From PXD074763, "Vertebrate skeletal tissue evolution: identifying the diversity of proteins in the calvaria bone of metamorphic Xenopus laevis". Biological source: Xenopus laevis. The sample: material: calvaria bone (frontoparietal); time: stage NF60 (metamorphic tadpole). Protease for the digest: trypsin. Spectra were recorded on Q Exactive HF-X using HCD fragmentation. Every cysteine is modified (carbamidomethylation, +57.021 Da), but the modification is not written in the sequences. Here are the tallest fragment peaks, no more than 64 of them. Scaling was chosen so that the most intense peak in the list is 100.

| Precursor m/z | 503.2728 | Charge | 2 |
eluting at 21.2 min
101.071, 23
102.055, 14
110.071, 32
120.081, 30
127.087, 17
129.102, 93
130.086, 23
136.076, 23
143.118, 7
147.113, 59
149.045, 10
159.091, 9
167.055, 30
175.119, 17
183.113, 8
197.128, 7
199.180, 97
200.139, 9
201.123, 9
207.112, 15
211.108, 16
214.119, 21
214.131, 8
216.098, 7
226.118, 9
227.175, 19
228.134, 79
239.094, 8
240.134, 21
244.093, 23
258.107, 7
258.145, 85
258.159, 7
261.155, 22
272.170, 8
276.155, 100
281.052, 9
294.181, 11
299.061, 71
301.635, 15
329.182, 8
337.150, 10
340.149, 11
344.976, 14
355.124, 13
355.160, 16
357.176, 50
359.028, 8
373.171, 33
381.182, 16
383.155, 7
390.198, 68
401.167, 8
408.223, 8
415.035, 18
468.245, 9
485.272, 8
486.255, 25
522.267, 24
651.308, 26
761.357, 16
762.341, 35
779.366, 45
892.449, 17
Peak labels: 101.071 (Q immonium); 102.055 (E immonium); 120.081 (F immonium); 129.102 (y1-H2O); 130.086 (y1-NH3); 147.113 (y1); 199.180 (a2); 227.175 (b2); 261.155 (y2); 381.182 (y6-H2O(2+)); 408.223 (y3); 522.267 (y4); 651.308 (y5); 761.357 (y6-H2O); 762.341 (y6-NH3); 779.366 (y6); 892.449 (y7)
Proposed peptides:
1) LLQENFNK (0.99)
Modified residues: none
Chemical formula: C45H72N12O14
Calculated mass: 1004.5291 Da
Precursor error: +1.9 ppm
Matched intensity: 36%
Cleavages seen: 7 of 7
Termini: one end was not made by the enzyme
Residues whose order the peaks leave open: none